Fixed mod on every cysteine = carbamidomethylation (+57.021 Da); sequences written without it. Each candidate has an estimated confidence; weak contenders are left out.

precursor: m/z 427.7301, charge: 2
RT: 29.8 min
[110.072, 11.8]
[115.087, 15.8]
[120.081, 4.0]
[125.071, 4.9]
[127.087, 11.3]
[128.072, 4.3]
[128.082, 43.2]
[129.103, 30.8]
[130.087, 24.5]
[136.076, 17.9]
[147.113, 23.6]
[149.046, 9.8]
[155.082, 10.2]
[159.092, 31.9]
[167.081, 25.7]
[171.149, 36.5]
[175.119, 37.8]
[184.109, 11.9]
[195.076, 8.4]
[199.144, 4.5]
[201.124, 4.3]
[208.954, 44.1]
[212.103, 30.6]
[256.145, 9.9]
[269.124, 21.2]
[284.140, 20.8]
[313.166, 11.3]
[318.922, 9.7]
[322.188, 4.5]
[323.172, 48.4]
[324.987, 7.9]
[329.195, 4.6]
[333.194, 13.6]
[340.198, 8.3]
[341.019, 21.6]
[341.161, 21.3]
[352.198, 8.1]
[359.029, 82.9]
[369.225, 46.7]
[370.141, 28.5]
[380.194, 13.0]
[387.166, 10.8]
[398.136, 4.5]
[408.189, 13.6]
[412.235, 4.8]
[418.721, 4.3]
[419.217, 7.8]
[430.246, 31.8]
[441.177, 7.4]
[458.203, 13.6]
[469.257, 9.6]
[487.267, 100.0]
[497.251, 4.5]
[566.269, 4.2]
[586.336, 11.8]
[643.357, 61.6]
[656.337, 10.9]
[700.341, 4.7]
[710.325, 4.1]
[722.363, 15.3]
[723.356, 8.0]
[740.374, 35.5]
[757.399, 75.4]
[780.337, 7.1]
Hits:
1) PNGVGPWK [near certain, 99%]
Mods: none; Monoisotopic mass: 853.4446 Da; Matched intensity: 45%; Protein's organism: Homo sapiens; Residues whose order the peaks leave open: none
Peaks accounted for:
y1 147.113
y2 333.194
y3 430.246
y4 487.267
y5 586.336
y6 643.357
y7 757.399
b2 212.103
b3 269.124
y1-H2O 129.103
y1-NH3 130.087
y3-H2O 412.235
y4-H2O 469.257
y7-NH3 740.374
b2-NH3 195.076
b5-NH3 408.189
a2 184.109
parent-H2O++ 418.721
parent-NH3++ 419.217
int GPW 341.161
immonium W 159.092

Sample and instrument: organism=Homo sapiens. These are HCD spectra.